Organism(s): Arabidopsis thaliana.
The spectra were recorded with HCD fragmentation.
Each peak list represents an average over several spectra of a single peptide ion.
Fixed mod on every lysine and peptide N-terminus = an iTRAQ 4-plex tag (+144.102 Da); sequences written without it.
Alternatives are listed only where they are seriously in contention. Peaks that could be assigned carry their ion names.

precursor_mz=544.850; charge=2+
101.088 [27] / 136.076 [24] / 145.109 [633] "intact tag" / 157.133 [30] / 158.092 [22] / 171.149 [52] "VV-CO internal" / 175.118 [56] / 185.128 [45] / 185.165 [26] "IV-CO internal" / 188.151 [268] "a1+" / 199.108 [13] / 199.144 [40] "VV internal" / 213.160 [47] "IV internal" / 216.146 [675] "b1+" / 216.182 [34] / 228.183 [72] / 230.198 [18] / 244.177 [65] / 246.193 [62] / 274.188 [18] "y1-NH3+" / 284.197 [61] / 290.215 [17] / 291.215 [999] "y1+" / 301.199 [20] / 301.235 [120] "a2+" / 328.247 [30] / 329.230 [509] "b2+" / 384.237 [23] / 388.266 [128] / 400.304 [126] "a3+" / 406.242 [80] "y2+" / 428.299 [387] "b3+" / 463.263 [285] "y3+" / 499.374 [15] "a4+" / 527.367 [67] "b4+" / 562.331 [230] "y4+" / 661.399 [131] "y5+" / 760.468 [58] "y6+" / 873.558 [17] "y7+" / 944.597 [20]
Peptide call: AIVVVGDK (confidence 99%)
Chemical formula: C44[13C]6H89N11[15N]2O13 | Explained intensity: 86% | Protein's organism: Arabidopsis thaliana | Stretches of unproven order: none